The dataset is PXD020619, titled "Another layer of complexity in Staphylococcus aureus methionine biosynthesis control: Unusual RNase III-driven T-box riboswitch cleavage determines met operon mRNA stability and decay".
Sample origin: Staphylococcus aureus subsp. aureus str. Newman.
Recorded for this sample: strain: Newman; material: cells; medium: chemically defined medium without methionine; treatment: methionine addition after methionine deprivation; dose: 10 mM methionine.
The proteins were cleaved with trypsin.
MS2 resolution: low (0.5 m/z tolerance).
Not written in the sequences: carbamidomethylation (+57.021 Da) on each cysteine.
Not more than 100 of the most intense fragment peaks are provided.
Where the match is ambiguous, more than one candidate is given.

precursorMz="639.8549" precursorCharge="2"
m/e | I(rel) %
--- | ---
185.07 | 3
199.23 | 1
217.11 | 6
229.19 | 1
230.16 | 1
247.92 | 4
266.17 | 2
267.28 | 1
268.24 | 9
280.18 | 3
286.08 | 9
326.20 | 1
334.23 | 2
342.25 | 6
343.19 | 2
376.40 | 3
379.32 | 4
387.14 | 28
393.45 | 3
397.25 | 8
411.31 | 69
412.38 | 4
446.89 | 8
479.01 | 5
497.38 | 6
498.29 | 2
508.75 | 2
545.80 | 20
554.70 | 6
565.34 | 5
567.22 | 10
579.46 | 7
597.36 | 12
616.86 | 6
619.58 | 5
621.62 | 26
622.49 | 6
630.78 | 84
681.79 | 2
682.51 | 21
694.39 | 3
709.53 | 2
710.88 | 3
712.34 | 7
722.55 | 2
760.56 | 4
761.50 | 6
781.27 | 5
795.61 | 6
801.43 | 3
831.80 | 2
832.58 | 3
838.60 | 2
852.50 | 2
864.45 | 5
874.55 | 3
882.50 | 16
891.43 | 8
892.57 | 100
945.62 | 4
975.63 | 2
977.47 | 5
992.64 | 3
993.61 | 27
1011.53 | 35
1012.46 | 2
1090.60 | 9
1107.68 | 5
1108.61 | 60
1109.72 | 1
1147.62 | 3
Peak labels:
y2 268.24
y3 397.25
y5 567.22
y6 682.51
y7 795.61
y8 892.57
y8++ 446.89
y9 993.61
y9++ 497.38
y10 1108.61
b3 286.08
b4 387.14
b6 597.36
b7 712.34
b9 882.50
b10 1011.53
b11 1147.62
y3-H2O 379.32
y8-H2O 874.55
y9-H2O 975.63
y10-H2O 1090.60
y10-H2O++ 545.80
b6-H2O 579.46
b7-H2O 694.39
b9-H2O 864.45
precursor-H2O++ 630.78
b10 iso1 1012.46
y10 iso1 1109.72
Match: AVDTPIDGIEK(+8.01)L - 99%
Mods: a heavy SILAC label on K11
Molecular formula: C50[13C]6H95N11[15N]2O20
Monoisotopic mass: 1277.6958 Da
Precursor mass error: -0.5 ppm
Share of listed intensity explained: 68%
Bond coverage: 9 of 11
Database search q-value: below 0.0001
Precursor neutral mass: 1277.695 Da